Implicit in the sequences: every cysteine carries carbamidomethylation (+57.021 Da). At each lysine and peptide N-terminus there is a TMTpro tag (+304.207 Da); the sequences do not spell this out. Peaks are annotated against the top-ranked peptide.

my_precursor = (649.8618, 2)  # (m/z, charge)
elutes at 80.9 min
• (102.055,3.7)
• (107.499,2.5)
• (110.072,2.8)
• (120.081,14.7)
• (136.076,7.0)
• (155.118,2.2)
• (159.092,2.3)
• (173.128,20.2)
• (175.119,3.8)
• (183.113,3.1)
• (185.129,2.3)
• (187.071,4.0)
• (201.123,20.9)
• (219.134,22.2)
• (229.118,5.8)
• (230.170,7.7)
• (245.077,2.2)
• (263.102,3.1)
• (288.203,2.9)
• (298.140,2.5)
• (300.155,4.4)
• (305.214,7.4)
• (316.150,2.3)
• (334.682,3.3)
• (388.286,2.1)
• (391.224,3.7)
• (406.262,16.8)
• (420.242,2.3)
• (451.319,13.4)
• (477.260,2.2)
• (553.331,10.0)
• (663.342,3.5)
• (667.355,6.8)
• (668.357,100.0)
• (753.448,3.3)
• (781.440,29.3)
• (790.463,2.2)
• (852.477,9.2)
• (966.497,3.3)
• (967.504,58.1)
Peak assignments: y2 +SI = 219.13 | b1 +T = 406.26 | b2 +F = 553.33 | b3 +D = 668.36 | b4 +L = 781.44 | b5 +A = 852.48 | b6 +D = 967.50 | y2-18 = 201.12 | a4 = 753.45 | int. LA = 185.13 | int. AD = 187.07 | int. DL = 229.12 | int. FD = 263.10 | int. DLS-18 = 298.14 | int. DLA = 300.16 | int. DLS = 316.15 | imm F = 120.08 | intact tag = 305.21
Interpretation: TFDLADLSI
Probability correct: 99%
PTMs: only the fixed ones; Theoretical neutral mass: 1297.7090 Da; Explained intensity: 75%; Measured neutral mass: 1297.709 Da; Residues whose order the peaks leave open: S8-I9

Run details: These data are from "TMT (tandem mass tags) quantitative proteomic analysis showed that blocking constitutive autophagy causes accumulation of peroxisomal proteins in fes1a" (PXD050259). The biological source of the sample is Arabidopsis thaliana. Peptides were generated by digestion with trypsin. Spectra were acquired by HCD fragmentation; the instrument was Q Exactive HF.